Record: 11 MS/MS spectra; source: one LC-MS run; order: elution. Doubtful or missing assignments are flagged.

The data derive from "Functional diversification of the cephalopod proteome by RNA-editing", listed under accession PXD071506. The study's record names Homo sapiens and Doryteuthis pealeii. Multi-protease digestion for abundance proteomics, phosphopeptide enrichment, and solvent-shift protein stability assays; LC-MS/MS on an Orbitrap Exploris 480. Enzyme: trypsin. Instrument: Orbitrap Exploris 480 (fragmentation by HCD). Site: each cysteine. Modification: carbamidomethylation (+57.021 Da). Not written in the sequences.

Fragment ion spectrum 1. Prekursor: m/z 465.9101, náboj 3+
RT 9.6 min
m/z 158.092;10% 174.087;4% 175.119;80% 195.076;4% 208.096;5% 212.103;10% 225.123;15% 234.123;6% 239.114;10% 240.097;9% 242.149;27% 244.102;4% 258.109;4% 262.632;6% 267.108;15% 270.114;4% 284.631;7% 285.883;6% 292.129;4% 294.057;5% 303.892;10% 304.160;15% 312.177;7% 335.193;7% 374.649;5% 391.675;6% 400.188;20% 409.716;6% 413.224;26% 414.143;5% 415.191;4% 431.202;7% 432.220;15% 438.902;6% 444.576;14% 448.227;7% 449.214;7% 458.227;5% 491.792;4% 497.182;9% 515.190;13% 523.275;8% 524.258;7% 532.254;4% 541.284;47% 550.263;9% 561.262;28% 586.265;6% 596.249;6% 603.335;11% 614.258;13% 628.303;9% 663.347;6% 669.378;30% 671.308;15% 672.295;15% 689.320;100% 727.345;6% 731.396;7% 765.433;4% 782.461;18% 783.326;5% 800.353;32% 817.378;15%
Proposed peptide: HEM[+15.9949]TVLKQTHR
Est. probability: 99%
Molecular formula: C58H98N20O18S
Calculated monoisotopic mass: 1394.7089 Da
Precursor neutral mass: 1394.708 Da
Fragment matches: 175.119 (y1) | 541.284 (y4) | 669.378 (y5) | 413.224 (y3) | 782.461 (y6) | 267.108 (b2) | 444.576 (precursor-CH4SO³⁺) | 515.190 (b4) | 614.258 (b5) | 239.114 (a2) | 158.092 (y1-NH3) | 497.182 (b4-H2O) | 550.263 (b5-CH4SO) | 523.275 (y4-H2O) | 312.177 (y2) | 524.258 (y4-NH3) | 335.193 (y5²⁺) | 586.265 (a5) | 596.249 (b5-H2O) | 262.632 (y4-NH3²⁺) | 727.345 (b6) | 663.347 (b6-CH4SO) | 414.143 (b3) | 765.433 (y6-NH3) | 491.792 (y8²⁺)

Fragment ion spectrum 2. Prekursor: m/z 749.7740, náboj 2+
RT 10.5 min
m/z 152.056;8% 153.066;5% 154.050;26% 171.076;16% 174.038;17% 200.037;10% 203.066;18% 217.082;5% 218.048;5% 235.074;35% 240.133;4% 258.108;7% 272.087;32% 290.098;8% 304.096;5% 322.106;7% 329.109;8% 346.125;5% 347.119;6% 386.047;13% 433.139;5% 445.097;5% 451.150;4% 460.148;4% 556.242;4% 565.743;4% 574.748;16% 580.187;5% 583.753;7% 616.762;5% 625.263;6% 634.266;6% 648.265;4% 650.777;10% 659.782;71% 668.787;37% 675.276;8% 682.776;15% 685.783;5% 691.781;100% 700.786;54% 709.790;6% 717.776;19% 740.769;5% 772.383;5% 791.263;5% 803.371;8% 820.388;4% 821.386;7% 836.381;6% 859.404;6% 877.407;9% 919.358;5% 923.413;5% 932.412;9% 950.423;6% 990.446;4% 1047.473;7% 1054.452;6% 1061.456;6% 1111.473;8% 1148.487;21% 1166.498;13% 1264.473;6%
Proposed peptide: SM[+15.9949]SEEKKSMGSS[+79.9663]D
Est. probability: 70%
Runners-up: SM[+15.9949]SEEKKSMGS[+79.9663]SD (confidence 25%)
These differ only in where the modification sits.
Precursor neutral mass: 1497.533 Da
Fragment matches (first sequence): 700.786 (precursor-H3PO4²⁺) | 235.074 (b2) | 717.776 (precursor-CH4SO²⁺) | 203.066 (y2-H3PO4) | 171.076 (b2-CH4SO) | 1166.498 (y11-H3PO4) | 1111.473 (b10) | 290.098 (y3-H3PO4) | 1047.473 (b10-CH4SO) | 821.386 (y8-H3PO4) | 322.106 (b3) | 583.753 (y11-H3PO4²⁺) | 258.108 (b3-CH4SO) | 347.119 (y4-H3PO4) | 1264.473 (y11) | 634.266 (b12-H3PO4²⁺) | 836.381 (b7) | 1054.452 (b9) | 950.423 (y9-H3PO4) | 346.125 (int. SEE) | 923.413 (b8) | 791.263 (y7) | 740.769 (precursor-H2O²⁺) | 445.097 (y4) | 919.358 (y8) | 772.383 (b7-CH4SO) | 304.096 (b3-H2O) | 433.139 (b4-H2O) | 580.187 (b5) | 556.242 (b10²⁺) | 451.150 (b4)

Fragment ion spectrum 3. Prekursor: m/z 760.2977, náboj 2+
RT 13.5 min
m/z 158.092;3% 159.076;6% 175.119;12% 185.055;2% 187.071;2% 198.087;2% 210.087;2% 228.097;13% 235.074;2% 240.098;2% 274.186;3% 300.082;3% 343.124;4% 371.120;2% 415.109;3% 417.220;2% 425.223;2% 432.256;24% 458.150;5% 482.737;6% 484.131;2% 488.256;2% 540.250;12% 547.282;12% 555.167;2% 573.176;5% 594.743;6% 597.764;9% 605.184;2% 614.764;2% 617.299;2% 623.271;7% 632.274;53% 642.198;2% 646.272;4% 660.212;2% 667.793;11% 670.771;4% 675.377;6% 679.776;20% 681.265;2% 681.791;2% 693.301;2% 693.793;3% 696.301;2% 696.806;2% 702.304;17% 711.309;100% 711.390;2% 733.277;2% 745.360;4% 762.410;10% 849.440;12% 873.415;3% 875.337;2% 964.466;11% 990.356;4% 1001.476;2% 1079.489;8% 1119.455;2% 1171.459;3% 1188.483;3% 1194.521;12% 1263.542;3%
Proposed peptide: SAS[+79.9663]DDDSSKDGTVR
Est. probability: 99%
Molecular formula: C54H91N18O31P
Calculated monoisotopic mass: 1518.5835 Da
Precursor neutral mass: 1518.581 Da
Fragment matches: 711.309 (precursor-H3PO4²⁺) | 632.274 (y12-H3PO4²⁺) | 432.256 (y4) | 228.097 (b3-H3PO4) | 1194.521 (y11) | 849.440 (y8) | 547.282 (y5) | 175.119 (y1) | 540.250 (y10²⁺) | 964.466 (y9) | 667.793 (y13-H3PO4²⁺) | 762.410 (y7) | 597.764 (y11²⁺) | 1079.489 (y10) | 675.377 (y6) | 159.076 (b2) | 482.737 (y9²⁺) | 458.150 (b5-H3PO4) | 990.356 (b10-H3PO4) | 343.124 (b4-H3PO4) | 1263.542 (y12-H3PO4) | 274.186 (y2) | 158.092 (y1-NH3) | 425.223 (y8²⁺) | 660.212 (b7-H3PO4) | 875.337 (b9-H3PO4) | 681.265 (y12²⁺)

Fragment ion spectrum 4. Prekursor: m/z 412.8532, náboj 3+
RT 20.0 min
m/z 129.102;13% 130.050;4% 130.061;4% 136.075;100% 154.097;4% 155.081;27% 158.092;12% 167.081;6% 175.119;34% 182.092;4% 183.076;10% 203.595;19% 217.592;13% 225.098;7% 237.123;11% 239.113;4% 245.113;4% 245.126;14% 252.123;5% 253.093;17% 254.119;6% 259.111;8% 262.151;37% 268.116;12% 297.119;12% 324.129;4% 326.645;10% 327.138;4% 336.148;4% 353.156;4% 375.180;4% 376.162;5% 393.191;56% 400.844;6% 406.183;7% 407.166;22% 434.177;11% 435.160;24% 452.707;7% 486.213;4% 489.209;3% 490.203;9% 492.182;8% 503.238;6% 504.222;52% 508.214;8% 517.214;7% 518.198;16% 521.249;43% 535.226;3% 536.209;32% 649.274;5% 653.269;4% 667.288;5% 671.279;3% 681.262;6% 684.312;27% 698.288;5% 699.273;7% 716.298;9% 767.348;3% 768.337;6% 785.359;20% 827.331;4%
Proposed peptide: QADHTYQMSR
Est. probability: 99%
Molecular formula: C50H77N17O18S
Calculated monoisotopic mass: 1235.5353 Da
Precursor neutral mass: 1235.538 Da
Fragment matches: 136.075 (immonium Y) | 393.191 (y3) | 504.222 (y4-NH3) | 521.249 (y4) | 262.151 (y2) | 175.119 (y1) | 536.209 (b5-NH3) | 684.312 (y5) | 435.160 (b4-NH3) | 785.359 (y6) | 253.093 (int. DH) | 245.126 (y2-NH3) | 217.592 (b4-H2O²⁺) | 268.116 (b5-H2O²⁺) | 158.092 (y1-NH3) | 297.119 (b3-H2O) | 434.177 (b4-H2O) | 183.076 (b2-NH3) | 716.298 (b6) | 699.273 (b6-NH3) | 225.098 (int. DH-CO) | 452.707 (y7-H2O²⁺) | 503.238 (y4-H2O) | 768.337 (y6-NH3) | 698.288 (b6-H2O) | 252.123 (y4-H2O²⁺) | 667.288 (y5-NH3) | 376.162 (y3-NH3) | 324.129 (int. ADH) | 182.092 (b2-H2O) | 375.180 (y3-H2O) | 239.113 (int. HT) | 827.331 (b7-NH3) | 767.348 (y6-H2O) | 535.226 (b5-H2O)

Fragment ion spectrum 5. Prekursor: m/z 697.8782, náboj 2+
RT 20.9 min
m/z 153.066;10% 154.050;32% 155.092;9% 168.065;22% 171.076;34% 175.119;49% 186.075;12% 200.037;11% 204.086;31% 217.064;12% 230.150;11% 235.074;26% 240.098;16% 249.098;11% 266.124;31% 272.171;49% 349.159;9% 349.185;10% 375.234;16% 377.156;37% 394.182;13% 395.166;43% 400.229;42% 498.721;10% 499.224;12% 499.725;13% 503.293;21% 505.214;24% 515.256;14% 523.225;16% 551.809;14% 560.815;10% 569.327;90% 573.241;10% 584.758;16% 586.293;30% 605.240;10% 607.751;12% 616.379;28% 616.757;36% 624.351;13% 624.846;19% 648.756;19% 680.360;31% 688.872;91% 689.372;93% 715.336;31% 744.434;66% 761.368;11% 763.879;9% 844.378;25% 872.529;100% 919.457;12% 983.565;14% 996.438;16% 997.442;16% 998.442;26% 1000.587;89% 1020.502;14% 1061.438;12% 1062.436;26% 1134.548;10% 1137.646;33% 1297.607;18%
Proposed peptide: EQHQKQLQSLR
Est. probability: 99%
Molecular formula: C58H99N21O19
Calculated monoisotopic mass: 1393.7426 Da
Precursor neutral mass: 1393.742 Da
Fragment matches: 872.529 (y7) | 689.372 (precursor-H2O²⁺ isotope) | 688.872 (precursor-H2O²⁺) | 569.327 (y9²⁺) | 1000.587 (y8) | 744.434 (y6) | 175.119 (y1) | 395.166 (b3) | 377.156 (b3-H2O) | 1137.646 (y9) | 266.124 (int. QH) | 616.379 (y5) | 505.214 (b4-H2O) | 503.293 (y4) | 624.846 (y10-NH3²⁺) | 240.098 (b2-H2O) | 523.225 (b4) | 375.234 (y3) | 983.565 (y8-NH3) | 624.351 (y10-H2O²⁺) | 394.182 (int. QHQ) | 761.368 (b6-H2O) | 560.815 (y9-NH3²⁺)

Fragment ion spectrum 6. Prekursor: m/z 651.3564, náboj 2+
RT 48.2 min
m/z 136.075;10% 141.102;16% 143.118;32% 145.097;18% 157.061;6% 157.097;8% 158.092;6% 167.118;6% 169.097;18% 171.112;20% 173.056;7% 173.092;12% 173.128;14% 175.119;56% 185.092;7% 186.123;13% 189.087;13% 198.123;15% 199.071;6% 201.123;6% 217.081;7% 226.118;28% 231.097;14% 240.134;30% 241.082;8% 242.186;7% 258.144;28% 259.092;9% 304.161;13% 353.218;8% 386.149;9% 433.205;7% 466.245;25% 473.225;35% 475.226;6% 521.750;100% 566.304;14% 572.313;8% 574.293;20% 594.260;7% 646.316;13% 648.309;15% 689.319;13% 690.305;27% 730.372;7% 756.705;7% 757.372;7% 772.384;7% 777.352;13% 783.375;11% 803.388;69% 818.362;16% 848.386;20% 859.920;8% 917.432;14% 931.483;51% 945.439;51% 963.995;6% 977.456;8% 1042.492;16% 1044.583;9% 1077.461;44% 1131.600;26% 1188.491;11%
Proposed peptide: GISIKLQEEER
Est. probability: 99%
Molecular formula: C55H96N16O20
Calculated monoisotopic mass: 1300.6987 Da
Precursor neutral mass: 1300.698 Da
Fragment matches: 803.388 (y6) | 175.119 (y1) | 931.483 (y7) | 143.118 (a2) | 240.134 (b3-H2O) | 258.144 (b3) | 690.305 (y5) | 1131.600 (y9) | 466.245 (y7²⁺) | 171.112 (b2) | 566.304 (y9²⁺) | 304.161 (y2) | 353.218 (b4-H2O) | 433.205 (y3) | 158.092 (y1-NH3)

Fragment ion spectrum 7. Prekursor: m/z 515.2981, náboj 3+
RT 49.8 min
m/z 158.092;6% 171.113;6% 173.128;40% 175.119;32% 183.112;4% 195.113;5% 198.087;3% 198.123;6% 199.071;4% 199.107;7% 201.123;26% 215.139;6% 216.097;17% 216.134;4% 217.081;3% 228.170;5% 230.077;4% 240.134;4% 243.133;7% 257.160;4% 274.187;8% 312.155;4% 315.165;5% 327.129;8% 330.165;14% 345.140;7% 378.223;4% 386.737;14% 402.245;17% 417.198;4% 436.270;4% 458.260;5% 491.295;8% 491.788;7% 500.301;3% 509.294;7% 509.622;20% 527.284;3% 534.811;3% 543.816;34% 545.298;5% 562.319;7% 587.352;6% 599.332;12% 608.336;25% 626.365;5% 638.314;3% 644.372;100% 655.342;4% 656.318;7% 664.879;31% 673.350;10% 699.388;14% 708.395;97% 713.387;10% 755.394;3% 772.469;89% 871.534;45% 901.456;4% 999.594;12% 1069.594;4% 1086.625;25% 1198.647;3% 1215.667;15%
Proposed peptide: KSLESQVKELQVR
Est. probability: 99%
Molecular formula: C66H118N20O22
Calculated monoisotopic mass: 1542.8730 Da
Precursor neutral mass: 1542.872 Da
Fragment matches: 644.372 (y5) | 708.395 (y12²⁺) | 772.469 (y6) | 871.534 (y7) | 173.128 (int. SL-CO) | 543.816 (y9²⁺) | 175.119 (y1) | 664.879 (y11²⁺) | 201.123 (int. SL) | 608.336 (y10²⁺) | 1086.625 (y9) | 509.622 (precursor-NH3³⁺) | 402.245 (y3) | 216.097 (int. SQ) | 1215.667 (y10) | 330.165 (int. SLE) | 699.388 (y12-H2O²⁺) | 386.737 (y6²⁺) | 999.594 (y8) | 599.332 (y10-H2O²⁺) | 673.350 (b6) | 491.295 (y8-H2O²⁺) | 274.187 (y2) | 327.129 (int. ESQ-H2O) | 509.294 (precursor-H2O³⁺) | 199.107 (b2-NH3) | 656.318 (b6-NH3) | 243.133 (int. LE) | 345.140 (int. ESQ) | 491.788 (y8-NH3²⁺) | 215.139 (int. LE-CO) | 158.092 (y1-NH3) | 198.123 (b2-H2O) | 458.260 (b4) | 315.165 (int. SQV) | 626.365 (y5-H2O) | 228.170 (int. VK) | 199.071 (int. ES-H2O) | 257.160 (y2-NH3) | 183.112 (int. SL-H2O) | 436.270 (y7²⁺) | 378.223 (y6-NH3²⁺) | 216.134 (b2) | 655.342 (b6-H2O) | 312.155 (int. SLE-H2O) | 417.198 (int. SLES) | 1069.594 (y9-NH3) | 500.301 (y8²⁺) | 527.284 (b5-H2O) | 1198.647 (y10-NH3) | 217.081 (int. ES) | 198.087 (int. SQ-H2O) | 534.811 (y9-H2O²⁺) | 755.394 (b7-NH3)

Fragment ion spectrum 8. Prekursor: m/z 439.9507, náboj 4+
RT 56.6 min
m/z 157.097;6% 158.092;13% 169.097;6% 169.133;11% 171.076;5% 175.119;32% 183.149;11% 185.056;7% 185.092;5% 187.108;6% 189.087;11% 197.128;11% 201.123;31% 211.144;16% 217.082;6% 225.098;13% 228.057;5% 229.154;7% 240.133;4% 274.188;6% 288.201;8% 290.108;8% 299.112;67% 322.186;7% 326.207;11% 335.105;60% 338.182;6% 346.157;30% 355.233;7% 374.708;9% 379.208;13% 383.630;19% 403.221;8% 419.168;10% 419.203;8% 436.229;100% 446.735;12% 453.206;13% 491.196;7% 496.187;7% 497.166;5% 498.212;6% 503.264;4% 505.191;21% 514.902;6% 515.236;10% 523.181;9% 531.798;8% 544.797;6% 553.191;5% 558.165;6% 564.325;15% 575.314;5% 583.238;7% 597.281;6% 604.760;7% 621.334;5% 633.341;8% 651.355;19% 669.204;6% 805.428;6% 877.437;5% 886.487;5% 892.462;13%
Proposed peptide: ATS[+79.9663]DVDPVSGPSKGGFR
Est. probability: 60%
Runners-up: AT[+79.9663]SDVDPVSGPSKGGFR (confidence 40%)
These differ only in where the modification sits.
Precursor neutral mass: 1755.774 Da
Fragment matches (first sequence): 436.229 (y4) | 175.119 (y1) | 651.355 (y6) | 564.325 (y5) | 892.462 (y9) | 158.092 (y1-NH3) | 379.208 (y3) | 446.735 (y9²⁺) | 374.708 (y7²⁺) | 403.221 (y8²⁺) | 633.341 (y6-H2O) | 419.203 (y4-NH3) | 322.186 (y2) | 805.428 (y8) | 544.797 (y11²⁺)

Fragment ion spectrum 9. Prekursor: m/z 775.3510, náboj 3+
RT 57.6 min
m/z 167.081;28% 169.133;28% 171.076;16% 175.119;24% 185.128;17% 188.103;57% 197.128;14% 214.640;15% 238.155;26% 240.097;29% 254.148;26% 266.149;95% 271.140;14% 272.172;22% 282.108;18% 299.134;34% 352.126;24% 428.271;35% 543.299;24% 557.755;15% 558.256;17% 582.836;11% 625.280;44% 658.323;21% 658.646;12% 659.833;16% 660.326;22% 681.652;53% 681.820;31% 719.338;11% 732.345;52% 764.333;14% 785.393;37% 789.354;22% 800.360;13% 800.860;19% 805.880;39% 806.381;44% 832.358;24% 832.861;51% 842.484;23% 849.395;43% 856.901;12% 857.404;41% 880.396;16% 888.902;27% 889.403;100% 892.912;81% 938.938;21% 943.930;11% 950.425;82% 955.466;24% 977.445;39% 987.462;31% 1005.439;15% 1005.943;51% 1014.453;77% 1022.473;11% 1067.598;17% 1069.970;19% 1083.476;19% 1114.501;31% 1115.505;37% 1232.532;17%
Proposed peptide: ALS[+79.9663]PVLSEM[+15.9949]SVHSTAMSHTSR
Est. probability: 90%
Molecular formula: C92H155N28O36PS2
Calculated monoisotopic mass: 2323.0338 Da
Precursor neutral mass: 2323.031 Da
Fragment matches: 977.445 (y9) | 1115.505 (y10 isotope) | 1114.501 (y10) | 888.902 (y16²⁺) | 254.148 (b3-H3PO4) | 175.119 (y1) | 352.126 (b3) | 832.358 (y15²⁺) | 800.860 (y15-CH4SO²⁺ isotope) | 558.256 (y10²⁺ isotope) | 185.128 (b2) | 880.396 (y16-NH3²⁺) | 557.755 (y10²⁺) | 800.360 (y15-CH4SO²⁺) | 856.901 (y16-CH4SO²⁺)

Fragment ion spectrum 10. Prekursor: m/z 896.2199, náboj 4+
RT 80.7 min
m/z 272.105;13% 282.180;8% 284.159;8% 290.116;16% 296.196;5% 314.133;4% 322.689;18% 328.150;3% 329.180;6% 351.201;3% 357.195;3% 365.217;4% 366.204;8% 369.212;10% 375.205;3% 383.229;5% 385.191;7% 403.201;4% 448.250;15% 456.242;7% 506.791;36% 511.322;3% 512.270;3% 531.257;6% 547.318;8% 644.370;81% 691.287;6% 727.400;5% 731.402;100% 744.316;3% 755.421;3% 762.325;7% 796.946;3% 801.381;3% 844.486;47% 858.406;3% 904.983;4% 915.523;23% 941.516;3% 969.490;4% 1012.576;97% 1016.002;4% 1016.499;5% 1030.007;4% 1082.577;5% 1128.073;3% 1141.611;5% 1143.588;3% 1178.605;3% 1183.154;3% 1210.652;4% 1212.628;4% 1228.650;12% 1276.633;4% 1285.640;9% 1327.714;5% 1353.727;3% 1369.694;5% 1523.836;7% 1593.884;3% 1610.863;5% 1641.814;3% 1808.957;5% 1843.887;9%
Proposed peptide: AMSLQCAPTEKPLSDTIKSPVVSEPAISPVSSVR
Est. probability: 99%
Molecular formula: C154H261N41O52S2
Calculated monoisotopic mass: 3580.8481 Da
Precursor neutral mass: 3580.850 Da
Fragment matches: 731.402 (y7) | 1012.576 (y10) | 644.370 (y6) | 844.486 (y8) | 506.791 (y10²⁺) | 915.523 (y9) | 322.689 (y6²⁺) | 290.116 (b3) | 448.250 (y4) | 272.105 (b3-H2O) | 1228.650 (y12) | 369.212 (int. PAIS) | 1285.640 (b24²⁺) | 1843.887 (b17) | 366.204 (y7²⁺) | 282.180 (int. PAI) | 547.318 (y5) | 284.159 (int. SPV) | 762.325 (b7) | 385.191 (b4-H2O) | 1523.836 (y15) | 456.242 (int. PTEK) | 691.287 (b6) | 329.180 (int. SLQ) | 531.257 (b5) | 1610.863 (y16) | 1327.714 (y13) | 1369.694 (b26²⁺) | 1141.611 (y11) | 383.229 (int. SPVV) | 296.196 (int. PVV) | 1030.007 (b19²⁺) | 403.201 (b4) | 1276.633 (b24-H2O²⁺) | 314.133 (int. SEP) | 1128.073 (b21²⁺) | 1183.154 (y23²⁺) | 328.150 (int. PTE) | 512.270 (int. PVVSE) | 375.205 (a4) | 1353.727 (y26-NH3²⁺) | 744.316 (b7-H2O)

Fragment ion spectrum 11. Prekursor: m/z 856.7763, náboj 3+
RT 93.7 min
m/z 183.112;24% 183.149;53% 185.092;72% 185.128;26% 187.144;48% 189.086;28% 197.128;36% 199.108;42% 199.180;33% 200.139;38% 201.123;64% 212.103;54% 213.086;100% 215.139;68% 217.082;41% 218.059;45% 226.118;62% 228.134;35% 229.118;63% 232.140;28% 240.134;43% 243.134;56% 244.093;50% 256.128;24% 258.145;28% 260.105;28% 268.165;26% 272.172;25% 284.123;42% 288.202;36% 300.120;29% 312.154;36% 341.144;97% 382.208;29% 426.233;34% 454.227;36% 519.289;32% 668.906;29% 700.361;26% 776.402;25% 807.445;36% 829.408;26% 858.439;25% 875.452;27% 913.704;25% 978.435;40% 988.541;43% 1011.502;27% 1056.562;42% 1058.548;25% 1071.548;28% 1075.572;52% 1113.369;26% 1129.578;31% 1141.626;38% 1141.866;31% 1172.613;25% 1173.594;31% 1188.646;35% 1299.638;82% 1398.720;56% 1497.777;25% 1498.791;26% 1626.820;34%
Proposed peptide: DPAGIFELVEVVGNGTYGQVYKGR
Est. probability: 90%
Molecular formula: C116H178N30O36
Calculated monoisotopic mass: 2567.3020 Da
Precursor neutral mass: 2567.307 Da
Fragment matches: 213.086 (b2) | 341.144 (b4) | 1299.638 (y12) | 185.092 (a2) | 226.118 (int. PAG) | 1398.720 (y13) | 284.123 (b3) | 807.445 (y7) | 454.227 (b5) | 1626.820 (y15) | 426.233 (a5) | 519.289 (int. QVYK) | 232.140 (y2) | 256.128 (a3)